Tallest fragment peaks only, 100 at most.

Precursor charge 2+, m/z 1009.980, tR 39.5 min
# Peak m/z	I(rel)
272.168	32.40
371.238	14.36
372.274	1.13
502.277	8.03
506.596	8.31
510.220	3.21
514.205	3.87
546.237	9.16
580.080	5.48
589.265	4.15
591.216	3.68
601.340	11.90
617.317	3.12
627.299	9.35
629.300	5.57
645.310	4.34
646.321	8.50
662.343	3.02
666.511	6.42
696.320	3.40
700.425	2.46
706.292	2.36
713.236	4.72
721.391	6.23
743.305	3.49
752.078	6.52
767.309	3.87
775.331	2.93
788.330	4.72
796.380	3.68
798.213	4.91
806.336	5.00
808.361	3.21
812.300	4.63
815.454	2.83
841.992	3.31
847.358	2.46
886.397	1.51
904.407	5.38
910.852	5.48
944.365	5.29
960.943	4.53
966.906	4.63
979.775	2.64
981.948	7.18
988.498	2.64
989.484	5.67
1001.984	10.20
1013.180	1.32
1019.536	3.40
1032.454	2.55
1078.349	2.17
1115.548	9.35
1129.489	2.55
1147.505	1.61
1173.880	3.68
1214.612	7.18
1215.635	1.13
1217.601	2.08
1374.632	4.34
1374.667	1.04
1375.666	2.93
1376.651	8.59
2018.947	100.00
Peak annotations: 272.168 is y2 | 371.238 is y3 | 502.277 is y4 | 546.237 is b5 | 601.340 is y5 | 627.299 is b6-H2O | 645.310 is b6 | 700.425 is y6 | 815.454 is y7 | 886.397 is b8-H2O | 904.407 is b8 | 1032.454 is b9 | 1115.548 is y10 | 1129.489 is b10-H2O | 1147.505 is b10 | 1214.612 is y11 | 1374.667 is y12 | 2018.947 is precursor
Assignment: SLDETVC(+57.02)VQDGDVVMVPR
Match confidence: high
Chemical formula: C83H139N23O31S2
Share of listed intensity explained: 53%
Bonds covered: 12 of 17
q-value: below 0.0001
Species: Caulobacter vibrioides
Neutral mass: 2017.945 Da
Order not shown by the fragments: S1-T5, P17-R18

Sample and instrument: Source organism: Caulobacter vibrioides NA1000. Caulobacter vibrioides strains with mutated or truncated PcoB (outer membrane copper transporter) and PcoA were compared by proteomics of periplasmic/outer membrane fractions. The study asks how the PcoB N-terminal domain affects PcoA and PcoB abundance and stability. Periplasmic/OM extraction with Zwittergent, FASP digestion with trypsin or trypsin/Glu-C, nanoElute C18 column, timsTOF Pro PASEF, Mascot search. The sample: strain: NA1000; medium: PYE. Peptides were produced with trypsin as the protease. Acquisition was done on timsTOF Pro.